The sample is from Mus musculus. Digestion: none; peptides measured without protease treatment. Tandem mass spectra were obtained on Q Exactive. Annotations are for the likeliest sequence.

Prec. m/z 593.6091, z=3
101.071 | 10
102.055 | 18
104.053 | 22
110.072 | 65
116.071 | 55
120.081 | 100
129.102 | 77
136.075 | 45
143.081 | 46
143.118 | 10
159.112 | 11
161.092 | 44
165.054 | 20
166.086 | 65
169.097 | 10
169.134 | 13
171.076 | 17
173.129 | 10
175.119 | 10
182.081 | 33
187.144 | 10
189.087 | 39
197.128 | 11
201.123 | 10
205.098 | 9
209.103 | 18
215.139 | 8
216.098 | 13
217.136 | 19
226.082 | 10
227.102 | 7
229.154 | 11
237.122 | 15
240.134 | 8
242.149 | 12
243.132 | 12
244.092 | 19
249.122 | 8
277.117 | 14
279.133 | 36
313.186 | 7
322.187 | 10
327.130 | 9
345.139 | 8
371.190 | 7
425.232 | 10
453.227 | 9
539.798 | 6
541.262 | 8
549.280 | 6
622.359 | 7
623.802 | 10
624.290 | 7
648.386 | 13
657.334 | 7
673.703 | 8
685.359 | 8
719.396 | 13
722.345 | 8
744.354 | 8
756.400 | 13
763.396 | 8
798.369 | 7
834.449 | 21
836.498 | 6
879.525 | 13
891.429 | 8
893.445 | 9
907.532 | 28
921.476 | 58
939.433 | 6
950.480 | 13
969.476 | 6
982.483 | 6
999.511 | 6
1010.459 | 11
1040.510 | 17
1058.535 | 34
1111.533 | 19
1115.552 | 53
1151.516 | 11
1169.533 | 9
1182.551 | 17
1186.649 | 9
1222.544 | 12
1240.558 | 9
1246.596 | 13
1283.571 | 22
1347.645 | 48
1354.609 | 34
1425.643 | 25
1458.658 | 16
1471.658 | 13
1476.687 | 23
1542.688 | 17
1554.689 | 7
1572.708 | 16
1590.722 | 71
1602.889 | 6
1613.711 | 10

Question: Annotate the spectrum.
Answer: 166.086 y1 +F; 237.122 y2 +A; 648.386 y6; 834.449 y8 +AD; 921.476 y9 +S; 1058.535 y10 +H; 1115.552 y11 +G; 1246.596 y12 +M; 623.802 y12^2; 1347.645 y13 +T; 1476.687 y14 +E; 1590.722 y15 +N; 189.087 b2 +ST; 1471.658 b14; 1542.688 b15 +A; 1613.711 b16 +A; 549.280 y11-18^2; 1572.708 y15-18; 171.076 b2-18; 798.369 b16-18^2; 161.092 a2; 143.081 int AA; 216.098 int TN; 226.082 int NE-18; 244.092 int NE; 327.130 int TNE-18; 345.139 int TNE; 102.055 E immonium; 104.053 M immonium; 110.072 H immonium; 120.081 F immonium

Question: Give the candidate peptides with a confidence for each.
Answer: STNETMGHSADRLAAAF
Assignment confidence: 99%

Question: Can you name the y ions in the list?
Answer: y1, y2, y6, y8, y9, y10, y11, y12, y13, y14 and y15.

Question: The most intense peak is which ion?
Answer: For m/z 120.081, the assignment is F immonium: the immonium ion of phenylalanine.

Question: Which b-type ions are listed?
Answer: b2, b14, b15 and b16.